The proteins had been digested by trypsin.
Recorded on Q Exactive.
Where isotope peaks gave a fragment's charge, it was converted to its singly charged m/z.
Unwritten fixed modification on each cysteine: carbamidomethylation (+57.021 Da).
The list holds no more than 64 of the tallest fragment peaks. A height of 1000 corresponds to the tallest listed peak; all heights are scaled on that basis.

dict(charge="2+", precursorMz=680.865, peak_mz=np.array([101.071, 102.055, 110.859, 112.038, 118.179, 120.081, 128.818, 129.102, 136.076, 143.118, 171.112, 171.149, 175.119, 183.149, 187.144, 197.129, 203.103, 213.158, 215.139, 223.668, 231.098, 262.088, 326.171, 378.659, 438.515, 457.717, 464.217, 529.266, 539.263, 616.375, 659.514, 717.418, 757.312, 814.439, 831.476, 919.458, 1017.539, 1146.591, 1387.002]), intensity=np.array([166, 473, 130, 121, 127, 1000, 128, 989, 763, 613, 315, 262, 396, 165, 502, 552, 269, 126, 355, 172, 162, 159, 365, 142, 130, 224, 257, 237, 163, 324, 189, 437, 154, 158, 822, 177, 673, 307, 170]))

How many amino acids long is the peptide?
The peptide is 12 residues long.

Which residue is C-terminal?
Arginine [R].

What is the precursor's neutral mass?
1359.715 Da, calculated as (m/z − 1.00728) × 2.

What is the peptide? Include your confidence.
1. ITEWNTGGLLTR, probability 99%

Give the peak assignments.
E immonium (102.055), y1+ (175.119), a2+ (187.144), b2-H2O+ (197.129), b2+ (215.139), b3-H2O+ (326.171), y6+ (616.375), y7+ (717.418), y8-NH3+ (814.439), y8+ (831.476), y9+ (1017.539), y10+ (1146.591)

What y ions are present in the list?
y1, y6, y7, y8, y9 and y10.

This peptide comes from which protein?
Protein PIGMENT DEFECTIVE 338, chloroplastic (PDE338, Q9M9H4), residues 290 to 301 (other genes whose proteins hold it: 2).

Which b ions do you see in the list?
b2.

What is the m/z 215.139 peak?
m/z 215.139 is labelled b2+, which refers to the first 2 residues (IT), charge 1+.